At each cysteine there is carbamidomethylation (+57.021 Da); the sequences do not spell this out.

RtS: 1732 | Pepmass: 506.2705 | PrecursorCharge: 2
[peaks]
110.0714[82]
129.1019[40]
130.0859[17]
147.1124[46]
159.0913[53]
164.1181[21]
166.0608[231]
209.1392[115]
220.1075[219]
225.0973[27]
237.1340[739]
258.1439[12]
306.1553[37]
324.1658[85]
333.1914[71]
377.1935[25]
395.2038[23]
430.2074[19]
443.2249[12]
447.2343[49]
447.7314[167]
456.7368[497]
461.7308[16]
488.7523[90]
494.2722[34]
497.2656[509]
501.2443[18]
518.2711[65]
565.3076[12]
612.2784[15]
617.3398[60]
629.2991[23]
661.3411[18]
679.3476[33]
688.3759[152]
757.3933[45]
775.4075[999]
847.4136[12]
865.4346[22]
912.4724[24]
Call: VHSAVANWK
Reliability: 99%
Alternatives: none close
Modified residues: none
Chemical formula: C46H70N14O12
Explained intensity: 87%
Cleavages seen: 8 of 8
Species: Homo sapiens
Fragment matches: 147.1124 -> y1+ +K, 333.1914 -> y2+ +W, 447.2343 -> y3+ +N, 518.2711 -> y4+ +A, 617.3398 -> y5+ +V, 688.3759 -> y6+ +A, 775.4075 -> y7+ +S, 912.4724 -> y8+ +H, 456.7368 -> y8++, 237.1340 -> b2+ +VH, 324.1658 -> b3+ +S, 395.2038 -> b4+ +A, 494.2722 -> b5+ +V, 565.3076 -> b6+ +A, 679.3476 -> b7+ +N, 865.4346 -> b8+ +W, 129.1019 -> y1-H2O+, 130.0859 -> y1-NH3+, 430.2074 -> y3-NH3+, 501.2443 -> y4-NH3+, 757.3933 -> y7-H2O+, 447.7314 -> y8-H2O++, 306.1553 -> b3-H2O+, 377.1935 -> b4-H2O+, 661.3411 -> b7-H2O+, 847.4136 -> b8-H2O+, 209.1392 -> a2+, 497.2656 -> precursor-H2O++, 225.0973 -> internal HS, 258.1439 -> internal SAV, 110.0714 -> immonium H, 159.0913 -> immonium W

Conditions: The sample was obtained from Homo sapiens. Fragmentation | HCD.